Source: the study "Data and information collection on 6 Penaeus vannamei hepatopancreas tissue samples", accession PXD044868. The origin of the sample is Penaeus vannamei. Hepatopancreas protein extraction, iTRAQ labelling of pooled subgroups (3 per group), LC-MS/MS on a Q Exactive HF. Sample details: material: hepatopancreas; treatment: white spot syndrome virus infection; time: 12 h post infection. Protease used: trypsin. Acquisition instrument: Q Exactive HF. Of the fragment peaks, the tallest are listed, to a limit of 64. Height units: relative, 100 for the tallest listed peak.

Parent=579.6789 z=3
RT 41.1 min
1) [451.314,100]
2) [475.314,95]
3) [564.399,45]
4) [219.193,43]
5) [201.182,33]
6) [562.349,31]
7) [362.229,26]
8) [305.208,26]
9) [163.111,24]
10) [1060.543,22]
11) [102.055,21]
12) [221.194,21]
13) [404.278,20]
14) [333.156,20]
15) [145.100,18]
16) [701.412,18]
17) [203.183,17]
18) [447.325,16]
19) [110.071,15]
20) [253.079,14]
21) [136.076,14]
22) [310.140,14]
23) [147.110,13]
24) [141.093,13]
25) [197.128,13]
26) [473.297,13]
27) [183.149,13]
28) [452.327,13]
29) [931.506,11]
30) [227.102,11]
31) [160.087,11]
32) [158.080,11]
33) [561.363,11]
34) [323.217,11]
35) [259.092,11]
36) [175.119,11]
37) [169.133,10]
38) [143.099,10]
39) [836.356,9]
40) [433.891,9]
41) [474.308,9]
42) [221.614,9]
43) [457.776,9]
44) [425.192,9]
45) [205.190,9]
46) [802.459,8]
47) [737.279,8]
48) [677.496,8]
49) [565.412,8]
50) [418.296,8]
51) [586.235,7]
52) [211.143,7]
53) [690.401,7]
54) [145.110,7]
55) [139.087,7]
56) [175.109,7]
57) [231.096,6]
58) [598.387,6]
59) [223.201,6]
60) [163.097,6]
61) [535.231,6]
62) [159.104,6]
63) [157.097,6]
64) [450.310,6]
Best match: (+304.21)-GIPETEELLK(+304.21)
Reliability: near certain
Molecular formula: C64[13C]14H133N17[15N]2O24; Calculated monoisotopic mass: 1736.0181 Da; Explained intensity: 37%; Backbone bonds with an ion: 8 of 9; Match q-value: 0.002; From protein: Aldehyde dehydrogenase family 3 member B1 (C7M84_011378, A0A3R7Q7A4); Taxon: Penaeus vannamei; Neutral mass: 1736.015 Da; Specificity: one end was not made by the enzyme; Residues whose order the peaks leave open: P3-E4
Marked peaks: {"y1": 451.314, "b2": 475.314, "y2": 564.399, "b1": 362.229, "b7": 1060.543, "immonium E": 102.055, "b4": 701.412, "a2": 447.325, "b6": 931.506, "b5": 802.459, "y3": 677.496, "internal PETEE": 586.235}